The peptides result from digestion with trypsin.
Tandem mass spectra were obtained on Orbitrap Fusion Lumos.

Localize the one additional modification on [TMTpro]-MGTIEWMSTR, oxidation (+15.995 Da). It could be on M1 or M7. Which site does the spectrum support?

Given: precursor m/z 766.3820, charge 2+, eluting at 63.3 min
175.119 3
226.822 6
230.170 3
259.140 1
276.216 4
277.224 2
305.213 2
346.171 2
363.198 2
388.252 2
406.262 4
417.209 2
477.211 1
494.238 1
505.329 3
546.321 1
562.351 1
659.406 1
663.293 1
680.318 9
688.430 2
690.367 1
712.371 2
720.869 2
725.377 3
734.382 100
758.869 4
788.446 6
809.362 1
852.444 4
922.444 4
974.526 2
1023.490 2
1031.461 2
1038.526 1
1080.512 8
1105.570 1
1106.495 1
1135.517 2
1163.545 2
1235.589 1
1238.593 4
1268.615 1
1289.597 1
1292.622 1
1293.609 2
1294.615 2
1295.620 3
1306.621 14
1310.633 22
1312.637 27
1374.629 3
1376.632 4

The site of modification is M1; the peptide is [TMTpro]-M[Oxidation]GTIEWMSTR. Fits M1, not M7: y5+ at 680.318, y7+ at 922.444 and y9+ at 1080.512.

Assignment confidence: 0.99
Annotated peaks: 175.119 = y1+ | 259.140 = y2-NH3+ | 305.213 = cleaved tag | 346.171 = y3-NH3+ | 363.198 = y3+ | 477.211 = y4-NH3+ | 494.238 = y4+ | 546.321 = b3-CH4SO+ | 659.406 = b4-CH4SO+ | 663.293 = y5-NH3+ | 680.318 = y5+ | 734.382 = precursor-CH4SO++ | 788.446 = b5-CH4SO+ | 809.362 = y6+ | 852.444 = b5+ | 922.444 = y7+ | 974.526 = b6-CH4SO+ | 1023.490 = y8+ | 1038.526 = b6+ | 1080.512 = y9+ | 1105.570 = b7-CH4SO+ | 1238.593 = b8-H2O+